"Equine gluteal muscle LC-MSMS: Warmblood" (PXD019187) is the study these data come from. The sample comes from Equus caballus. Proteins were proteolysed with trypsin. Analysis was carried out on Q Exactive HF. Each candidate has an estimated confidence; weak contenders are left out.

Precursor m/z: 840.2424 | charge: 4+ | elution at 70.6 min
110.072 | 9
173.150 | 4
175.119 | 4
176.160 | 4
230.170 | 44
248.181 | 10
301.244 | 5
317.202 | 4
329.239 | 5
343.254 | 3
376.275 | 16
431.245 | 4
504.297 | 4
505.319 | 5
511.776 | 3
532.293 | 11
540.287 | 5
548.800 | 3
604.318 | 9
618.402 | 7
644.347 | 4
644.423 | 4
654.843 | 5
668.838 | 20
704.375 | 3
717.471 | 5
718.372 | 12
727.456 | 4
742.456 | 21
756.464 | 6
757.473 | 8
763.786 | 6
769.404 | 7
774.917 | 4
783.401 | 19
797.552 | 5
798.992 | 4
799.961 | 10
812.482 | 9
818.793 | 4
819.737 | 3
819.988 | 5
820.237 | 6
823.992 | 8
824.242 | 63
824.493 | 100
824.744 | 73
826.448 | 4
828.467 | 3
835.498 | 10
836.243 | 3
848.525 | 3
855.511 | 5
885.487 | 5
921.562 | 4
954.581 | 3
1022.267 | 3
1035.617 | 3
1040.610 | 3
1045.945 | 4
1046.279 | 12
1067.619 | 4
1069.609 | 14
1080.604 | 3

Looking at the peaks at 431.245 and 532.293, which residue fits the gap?
Gap: 101.048 | Match: threonine (T) | Residue mass: 101.048

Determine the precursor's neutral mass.
3356.940 Da, from (m/z − 1.00728) × 4.

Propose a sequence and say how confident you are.
[+229.1629]-SNTPILVDGK[+229.1629]DVM[+15.9949]PEVNK[+229.1629]VLEK[+229.1629] (0.99)

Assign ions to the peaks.
376.28 y1, 505.32 y2, 618.40 y3, 717.47 y4, 644.42 y7++, 757.47 y9++, 763.79 y14+++, 317.20 b1, 431.25 b2, 532.29 b3, 855.51 b6, 954.58 b7, 1069.61 b8, 799.96 b11++, 504.30 a3, 824.24 parent-CH4SO++++, 230.17 intact tag, 824.49 parent-CH4SO++++ 13C, 824.74 parent-CH4SO++++ 13C2

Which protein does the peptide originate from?
Glucose-6-phosphate isomerase (GPI, A0A9L0SXU9), residues 195 to 216.

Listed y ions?
y1, y2, y3, y4, y7, y9 and y14.

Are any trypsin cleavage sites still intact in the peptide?
Missed cleavages: 2; C-terminal to K10 and K18.

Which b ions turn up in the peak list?
b1, b2, b3, b6, b7, b8 and b11.